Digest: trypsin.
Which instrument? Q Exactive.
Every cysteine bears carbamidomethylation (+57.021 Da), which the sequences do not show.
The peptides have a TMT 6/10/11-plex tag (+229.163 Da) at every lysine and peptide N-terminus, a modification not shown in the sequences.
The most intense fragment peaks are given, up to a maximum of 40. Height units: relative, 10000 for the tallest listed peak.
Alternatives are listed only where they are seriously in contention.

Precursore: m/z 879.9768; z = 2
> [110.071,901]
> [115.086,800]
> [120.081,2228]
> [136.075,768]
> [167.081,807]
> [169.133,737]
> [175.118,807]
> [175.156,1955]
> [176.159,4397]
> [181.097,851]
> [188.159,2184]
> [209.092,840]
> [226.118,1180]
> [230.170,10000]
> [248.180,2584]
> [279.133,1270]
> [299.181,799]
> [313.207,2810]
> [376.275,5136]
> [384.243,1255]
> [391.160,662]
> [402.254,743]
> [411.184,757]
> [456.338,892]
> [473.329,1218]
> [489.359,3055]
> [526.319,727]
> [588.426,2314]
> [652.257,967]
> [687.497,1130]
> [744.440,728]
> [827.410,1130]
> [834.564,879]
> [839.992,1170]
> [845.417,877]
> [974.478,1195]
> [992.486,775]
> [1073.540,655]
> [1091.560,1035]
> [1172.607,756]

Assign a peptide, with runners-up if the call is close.
T[Phospho]AAENEFVVLK, almost certain, 99%

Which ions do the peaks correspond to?
376.275 y1, 489.359 y2, 588.426 y3, 687.497 y4, 834.564 y5, 411.184 b1, 384.243 b2-H3PO4, 827.410 b6-H3PO4, 974.478 b7-H3PO4, 1073.540 b8-H3PO4, 1172.607 b9-H3PO4, 391.160 int. NEF, 120.081 imm F, 230.170 whole tag

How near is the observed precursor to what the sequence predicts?
Calculated m/z 879.9758 implies an error of +1.1 ppm.

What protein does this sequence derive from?
Keratin, type II cytoskeletal 79 (KRT79, Q5XKE5), residues 242 to 252; it is shared, with other genes numbering 2.

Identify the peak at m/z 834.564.
m/z 834.564 = y5; the last 5 residues (FVVLK), charge 1+.

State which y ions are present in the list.
y1, y2, y3, y4 and y5.